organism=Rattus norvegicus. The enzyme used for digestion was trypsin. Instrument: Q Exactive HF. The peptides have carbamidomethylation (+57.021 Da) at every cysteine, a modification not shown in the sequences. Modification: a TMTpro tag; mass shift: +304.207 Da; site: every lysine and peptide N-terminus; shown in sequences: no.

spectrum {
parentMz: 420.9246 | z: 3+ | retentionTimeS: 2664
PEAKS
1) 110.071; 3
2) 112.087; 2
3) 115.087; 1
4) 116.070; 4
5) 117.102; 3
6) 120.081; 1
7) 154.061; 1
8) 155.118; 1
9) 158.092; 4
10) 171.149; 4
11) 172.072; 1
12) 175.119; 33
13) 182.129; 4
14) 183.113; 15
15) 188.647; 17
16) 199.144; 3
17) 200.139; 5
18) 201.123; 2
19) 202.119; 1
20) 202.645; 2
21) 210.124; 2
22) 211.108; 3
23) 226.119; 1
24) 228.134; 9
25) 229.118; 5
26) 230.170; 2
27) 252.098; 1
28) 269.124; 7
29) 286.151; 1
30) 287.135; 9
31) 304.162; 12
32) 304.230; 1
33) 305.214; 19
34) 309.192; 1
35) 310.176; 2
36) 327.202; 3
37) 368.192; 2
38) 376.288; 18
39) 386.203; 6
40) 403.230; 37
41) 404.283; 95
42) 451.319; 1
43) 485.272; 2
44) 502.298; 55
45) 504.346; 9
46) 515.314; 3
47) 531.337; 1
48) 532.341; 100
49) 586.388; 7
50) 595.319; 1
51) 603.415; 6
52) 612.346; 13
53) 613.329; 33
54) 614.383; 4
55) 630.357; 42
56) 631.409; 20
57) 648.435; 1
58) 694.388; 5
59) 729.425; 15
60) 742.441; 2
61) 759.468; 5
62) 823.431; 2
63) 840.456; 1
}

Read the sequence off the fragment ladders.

Neutral mass 1259.752 Da (precursor m/z 420.9246, 3+).

y ladder from the C-terminus, baseline water + proton = 19.018:
y1 175.119: +156.101 = R
y2 304.162: +129.043 = E
y3 403.230: +99.068 = V
y4 502.298: +99.068 = V
y5 630.357: +128.059 = Q
y6 729.425: +99.068 = V
Step from the last y ion to MH+: 531.33 = a gap (could be A + R, or L/I + N, or Q + V, after taking off the terminal +304.21, in either order)

b-ion ladder, read starting at the N-terminus, from a single proton (1.007):
b1 404.283: +403.276 = V with the terminal +304.21
b2 532.341: +128.058 = Q
b3 631.409: +99.068 = V
b4 759.468: +128.059 = Q

The match is VQVQVVER (calculated mass 1259.752 Da).

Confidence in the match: 0.99
Interpreted peaks:
immonium R-NH3: 112.087
y1-NH3: 158.092
internal VV-CO: 171.149
y1: 175.119
internal VV: 199.144
internal QV-CO: 200.139
internal VE-CO: 201.123
y3++: 202.119
internal VE-H2O: 211.108
internal QV: 228.134
internal VE: 229.118
y2-H2O: 286.151
y2-NH3: 287.135
y2: 304.162
whole tag: 305.214
internal VQV: 327.202
a1: 376.288
y3-NH3: 386.203
y3: 403.230
b1: 404.283
y4-NH3: 485.272
y4: 502.298
a2: 504.346
b2-NH3: 515.314
b2: 532.341
a3: 603.415
y5-H2O: 612.346
y5-NH3: 613.329
b3-NH3: 614.383
y5: 630.357
b3: 631.409
y6: 729.425
b4-NH3: 742.441
b4: 759.468
y7-NH3: 840.456